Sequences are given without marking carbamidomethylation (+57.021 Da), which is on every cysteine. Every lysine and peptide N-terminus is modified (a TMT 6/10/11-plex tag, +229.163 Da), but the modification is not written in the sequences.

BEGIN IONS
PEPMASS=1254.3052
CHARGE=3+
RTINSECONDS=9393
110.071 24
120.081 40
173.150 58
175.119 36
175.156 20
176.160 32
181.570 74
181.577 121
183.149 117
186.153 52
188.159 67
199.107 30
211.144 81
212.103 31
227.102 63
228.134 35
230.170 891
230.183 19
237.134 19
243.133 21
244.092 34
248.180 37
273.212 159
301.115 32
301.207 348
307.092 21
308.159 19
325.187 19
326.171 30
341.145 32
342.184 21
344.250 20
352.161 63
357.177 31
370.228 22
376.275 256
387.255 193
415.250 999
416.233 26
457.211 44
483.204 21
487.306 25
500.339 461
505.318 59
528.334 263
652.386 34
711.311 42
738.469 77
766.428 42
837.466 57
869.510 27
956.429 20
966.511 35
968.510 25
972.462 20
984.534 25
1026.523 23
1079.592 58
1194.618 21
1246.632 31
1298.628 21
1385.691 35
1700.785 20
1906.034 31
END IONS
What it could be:
#1 ANIPIMDTGENPEVPFPRDMIDLEANFEK 0.99
Chemical formula: C161[13C]8H264N38[15N]2O52S2
Calculated mass: 3759.8894 Da
Source protein: V-type proton ATPase 116 kDa subunit a 1 (Atp6v0a1, Q9Z1G4)
Organism: Mus musculus
Stretches of unproven order: P4-I5, T8-N11, P12-I21
Peak labels: 415.250 b2 | 230.170 cleaved tag | 500.339 a3 | 301.207 b1 | 528.334 b3 | 376.275 y1 | 387.255 a2 | 273.212 a1 | 183.149 int. IP-CO | 211.144 int. IP | 738.469 b5 | 227.102 int. PE | 505.318 y2 | 1079.592 y7 | 837.466 y5 | 457.211 int. PIMD | 766.428 y4 | 120.081 imm. F | 1385.691 b11 | 228.134 int. NI | 966.511 y6 | 244.092 int. EN | 652.386 y3 | 341.145 int. ENP | 301.115 int. GEN | 212.103 int. NP | 199.107 int. PE-CO | 326.171 int. PEV | 869.510 b6 | 487.306 y2-H2O | 984.534 b7 | 342.184 int. PIM | 1194.618 y8 | 243.133 int. LE | 325.187 int. NIP | 308.159 int. PEV-H2O

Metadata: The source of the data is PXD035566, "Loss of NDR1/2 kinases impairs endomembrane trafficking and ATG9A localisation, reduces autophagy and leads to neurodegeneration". Material from Mus musculus was analysed. Conditions of this sample: strain: C57BL/6J background; material: hippocampus; time: postnatal day 20; extract: total proteome (phospho-enrichment flow-through), high-pH reversed-phase fraction; tmt mix: 5 control and 5 Ndr1/2 double knockout hippocampi; fraction: high-pH fraction 4. Proteolysis: trypsin. Spectra were recorded on Orbitrap Eclipse using HCD fragmentation.